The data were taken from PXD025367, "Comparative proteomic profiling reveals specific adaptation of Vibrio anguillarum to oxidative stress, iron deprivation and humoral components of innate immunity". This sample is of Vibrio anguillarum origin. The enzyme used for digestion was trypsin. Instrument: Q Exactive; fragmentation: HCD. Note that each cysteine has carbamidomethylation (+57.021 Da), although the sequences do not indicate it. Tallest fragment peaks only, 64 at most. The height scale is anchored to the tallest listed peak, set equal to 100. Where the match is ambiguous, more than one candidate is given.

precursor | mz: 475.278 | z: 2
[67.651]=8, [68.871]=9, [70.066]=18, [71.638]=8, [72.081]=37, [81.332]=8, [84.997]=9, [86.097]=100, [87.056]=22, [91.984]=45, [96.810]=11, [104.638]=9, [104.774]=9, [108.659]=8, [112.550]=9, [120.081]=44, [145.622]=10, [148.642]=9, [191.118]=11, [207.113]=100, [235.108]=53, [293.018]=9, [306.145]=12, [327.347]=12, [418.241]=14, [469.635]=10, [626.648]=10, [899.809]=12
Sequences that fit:
#1 SFAILGVSR, 90%
PTMs: none
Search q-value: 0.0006
From protein: Glucose-6-phosphate 1-dehydrogenase (zwf, A0ABR9Z727)
Taxon: Vibrio anguillarum
Precursor neutral mass: 948.541 Da
Residues whose order the peaks leave open: S1-F2, G6-R9
Peaks accounted for: [(72.081, "immonium V"), (86.097, "immonium L/I"), (120.081, "immonium F"), (207.113, "a2"), (235.108, "b2"), (306.145, "b3"), (418.241, "y4")]